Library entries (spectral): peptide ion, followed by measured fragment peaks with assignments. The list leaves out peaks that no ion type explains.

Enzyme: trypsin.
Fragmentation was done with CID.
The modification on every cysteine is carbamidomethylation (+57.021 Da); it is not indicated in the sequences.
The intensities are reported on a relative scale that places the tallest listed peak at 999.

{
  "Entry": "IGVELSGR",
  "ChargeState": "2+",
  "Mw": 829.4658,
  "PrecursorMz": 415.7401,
  "msms": {"72.080": [343, "imm. V"], "86.096": [999, "imm. L/I"], "129.102": [145, "internal GV-CO"], "157.096": [91, "internal GV"], "171.112": [138, "b2"], "270.180": [177, "b3"], "286.140": [41, "internal GVE"], "319.175": [242, "y3"], "321.684": [53, "y6-H2O++"], "330.688": [114, "y6++"], "399.229": [75, "b4"], "432.257": [391, "y4"], "561.296": [389, "y5"], "660.365": [103, "y6"], "717.392": [394, "y7"]}
}
P(correct): 0.98